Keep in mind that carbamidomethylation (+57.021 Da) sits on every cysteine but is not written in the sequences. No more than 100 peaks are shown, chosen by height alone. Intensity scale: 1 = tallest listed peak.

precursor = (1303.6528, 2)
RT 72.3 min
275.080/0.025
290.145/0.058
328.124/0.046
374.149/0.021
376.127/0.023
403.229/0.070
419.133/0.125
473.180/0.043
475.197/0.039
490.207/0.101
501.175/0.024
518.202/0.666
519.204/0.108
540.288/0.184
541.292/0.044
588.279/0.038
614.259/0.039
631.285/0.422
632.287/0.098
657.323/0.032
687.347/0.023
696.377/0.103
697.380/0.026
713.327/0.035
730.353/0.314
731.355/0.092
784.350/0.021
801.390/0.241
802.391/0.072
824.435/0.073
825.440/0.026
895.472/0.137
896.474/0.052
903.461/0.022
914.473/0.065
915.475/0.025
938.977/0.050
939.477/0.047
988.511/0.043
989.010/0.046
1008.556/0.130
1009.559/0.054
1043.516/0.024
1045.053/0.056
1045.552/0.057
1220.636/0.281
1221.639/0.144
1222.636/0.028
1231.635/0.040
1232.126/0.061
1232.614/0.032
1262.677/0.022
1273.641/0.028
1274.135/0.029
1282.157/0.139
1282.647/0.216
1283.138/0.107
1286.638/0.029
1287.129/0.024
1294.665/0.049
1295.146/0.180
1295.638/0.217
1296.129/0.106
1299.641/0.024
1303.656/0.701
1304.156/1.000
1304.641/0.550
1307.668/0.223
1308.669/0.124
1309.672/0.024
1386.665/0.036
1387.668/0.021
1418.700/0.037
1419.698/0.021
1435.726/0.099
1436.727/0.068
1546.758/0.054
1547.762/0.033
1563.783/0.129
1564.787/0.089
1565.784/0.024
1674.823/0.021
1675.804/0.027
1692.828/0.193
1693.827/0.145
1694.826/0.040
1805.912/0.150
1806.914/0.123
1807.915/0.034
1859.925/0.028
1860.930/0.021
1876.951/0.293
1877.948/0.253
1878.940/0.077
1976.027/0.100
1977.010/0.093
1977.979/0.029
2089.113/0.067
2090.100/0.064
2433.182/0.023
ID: (+43.01)-TCNVLVALEQQSPDIAQGVHLDR
P(correct): 0.99
Modifications: carbamylation on the N-terminus | Formula: C109H180N34O38S | Calculated mass: 2605.2918 Da | Share of listed intensity explained: 84% | Backbone bonds with an ion: 17 of 22 | Protein match: S-adenosylmethionine synthase isoform type-2 (MAT2A, P31153) | Observed mass: 2605.291 Da | Order not shown by the fragments: T1-N3, P13-D14, G18-V19, D22-R23
Peak annotations: 290.15 y2 +DR, 403.23 y3 +L, 540.29 y4 +H, 696.38 y6 +GV, 824.44 y7 +Q, 895.47 y8 +A, 1008.56 y9 +I, 1220.64 y11 +PD, 1307.67 y12 +S, 1435.73 y13 +Q, 1563.78 y14 +Q, 1692.83 y15 +E, 1805.91 y16 +L, 903.46 y16²⁺, 1876.95 y17 +A, 938.98 y17²⁺, 1976.03 y18 +V, 988.51 y18²⁺, 2089.11 y19 +L, 1045.05 y19²⁺, 419.13 b3 +(+43.01)-TCN, 518.20 b4 +V, 631.29 b5 +L, 730.35 b6 +V, 801.39 b7 +A, 914.47 b8 +L, 1043.52 b9 +E, 1299.64 b11 +QQ, 1386.67 b12 +S, 1418.70 y13-NH3, 1546.76 y14-NH3, 1674.82 y15-H2O, 1675.80 y15-NH3, 1859.93 y17-NH3, 501.18 b4-NH3, 614.26 b5-NH3, 713.33 b6-NH3, 490.21 a4, 1295.15 precursor-NH3²⁺, 1303.66 precursor²⁺, 275.08 int CN, 374.15 int CNV, 519.20 b4 13C, 541.29 y4 13C, 632.29 b5 13C, 697.38 y6 13C, 731.36 b6 13C, 802.39 b7 13C, 825.44 y7 13C, 896.47 y8 13C, 915.48 b8 13C, 939.48 y17²⁺ 13C, 989.01 y18²⁺ 13C, 1009.56 y9 13C, 1045.55 y19²⁺ 13C, 1221.64 y11 13C, 1222.64 y11 13C2, 1295.64 precursor-NH3²⁺ 13C, 1296.13 precursor-NH3²⁺ 13C2, 1304.16 precursor²⁺ 13C, 1308.67 y12 13C, 1309.67 y12 13C2, 1387.67 b12 13C, 1419.70 y13-NH3 13C, 1436.73 y13 13C, 1547.76 y14-NH3 13C, 1564.79 y14 13C, 1565.78 y14 13C2, 1693.83 y15 13C, 1694.83 y15 13C2, 1806.91 y16 13C, 1807.92 y16 13C2, 1860.93 y17-NH3 13C, 1877.95 y17 13C, 1878.94 y17 13C2, 2090.10 y19 13C

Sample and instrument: Species of origin: Homo sapiens. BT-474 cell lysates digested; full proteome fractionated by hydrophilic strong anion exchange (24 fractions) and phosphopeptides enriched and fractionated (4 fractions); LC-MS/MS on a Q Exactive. Conditions of this sample: strain: BT-474; material: cultured breast cancer cells; extract: full proteome, hydrophilic strong anion exchange fractionation; fraction: 10. Protein cleavage by trypsin. Fragmentation was carried out by HCD.